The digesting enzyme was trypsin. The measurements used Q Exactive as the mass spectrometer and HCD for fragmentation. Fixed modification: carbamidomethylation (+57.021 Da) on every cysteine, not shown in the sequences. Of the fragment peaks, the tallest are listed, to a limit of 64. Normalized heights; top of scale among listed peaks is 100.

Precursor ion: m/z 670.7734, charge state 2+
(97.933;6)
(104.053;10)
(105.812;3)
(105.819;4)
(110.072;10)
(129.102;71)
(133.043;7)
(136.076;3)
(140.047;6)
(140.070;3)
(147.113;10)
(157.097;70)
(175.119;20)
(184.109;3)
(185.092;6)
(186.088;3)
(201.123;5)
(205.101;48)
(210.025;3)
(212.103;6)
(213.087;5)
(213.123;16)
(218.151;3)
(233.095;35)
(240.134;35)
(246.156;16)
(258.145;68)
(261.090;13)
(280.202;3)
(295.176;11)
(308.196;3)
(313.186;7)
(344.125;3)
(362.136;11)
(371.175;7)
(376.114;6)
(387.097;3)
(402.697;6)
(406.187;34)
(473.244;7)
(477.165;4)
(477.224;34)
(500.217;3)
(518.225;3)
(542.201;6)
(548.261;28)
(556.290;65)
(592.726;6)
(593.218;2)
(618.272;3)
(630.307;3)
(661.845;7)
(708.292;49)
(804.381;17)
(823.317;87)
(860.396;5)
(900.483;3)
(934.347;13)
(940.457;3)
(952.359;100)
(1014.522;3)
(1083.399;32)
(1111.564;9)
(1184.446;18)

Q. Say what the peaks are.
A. 175.119 -> y(1) +R, 246.156 -> y(2) +A, 406.187 -> y(3) +C, 477.224 -> y(4) +A, 548.261 -> y(5) +A, 708.292 -> y(6) +C, 823.317 -> y(7) +D, 952.359 -> y(8) +E, 1083.399 -> y(9) +M, 542.201 -> y(9)++, 1184.446 -> y(10) +T, 592.726 -> y(10)++, 157.097 -> b(2) +GV, 258.145 -> b(3) +T, 518.225 -> b(5) +ME, 934.347 -> y(8)-H2O, 240.134 -> b(3)-H2O, 371.175 -> b(4)-H2O, 500.217 -> b(5)-H2O, 129.102 -> a(2), 201.123 -> int VT, 205.101 -> int TM-CO, 233.095 -> int TM, 261.090 -> int ME, 344.125 -> int TME-H2O, 362.136 -> int TME, 376.114 -> int MED, 477.165 -> int TMED, 104.053 -> Imm-M, 133.043 -> Imm-C(cam)

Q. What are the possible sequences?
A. GVTMEDCAACAR
ID confidence: 0.99